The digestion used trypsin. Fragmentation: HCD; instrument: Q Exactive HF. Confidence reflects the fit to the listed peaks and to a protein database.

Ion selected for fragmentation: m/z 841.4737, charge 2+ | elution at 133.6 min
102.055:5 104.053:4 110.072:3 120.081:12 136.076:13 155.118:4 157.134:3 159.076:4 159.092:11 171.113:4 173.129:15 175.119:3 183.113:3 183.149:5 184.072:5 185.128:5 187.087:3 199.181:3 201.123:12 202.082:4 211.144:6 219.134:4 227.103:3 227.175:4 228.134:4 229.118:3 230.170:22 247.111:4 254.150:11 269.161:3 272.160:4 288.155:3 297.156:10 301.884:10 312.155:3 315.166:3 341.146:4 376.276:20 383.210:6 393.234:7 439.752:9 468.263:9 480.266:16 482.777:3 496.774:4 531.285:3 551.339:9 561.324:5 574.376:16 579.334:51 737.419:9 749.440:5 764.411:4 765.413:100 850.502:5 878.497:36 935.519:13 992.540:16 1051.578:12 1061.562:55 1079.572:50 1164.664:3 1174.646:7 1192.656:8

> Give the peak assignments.
219.134: y2 +LS, 393.234: b1 +[+229.1629]-Y, 480.266: b2 +S, 579.334: b3 +V, 765.413: b4 +W, 878.497: b5 +I, 935.519: b6 +G, 992.540: b7 +G, 1079.572: b8 +S, 1192.656: b9 +I, 201.123: y2-H2O, 288.155: y3-H2O, 561.324: b3-H2O, 1061.562: b8-H2O, 1174.646: b9-H2O, 551.339: a3, 737.419: a4, 850.502: a5, 1051.578: a8, 1164.664: a9, 157.134: internal LA-CO, 159.076: internal AS, 171.113: internal IG, 184.072: internal GGS-H2O, 185.128: internal LA, 199.181: internal IL-CO, 202.082: internal GGS, 227.175: internal IL, 228.134: internal IGG, 254.150: internal LAS-H2O, 272.160: internal LAS, 315.166: internal IGGS, 136.076: immonium Y, 159.092: immonium W, 230.170: tag ion

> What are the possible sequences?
{"[+229.1629]-YSVWIGGSILASLS": "99%"}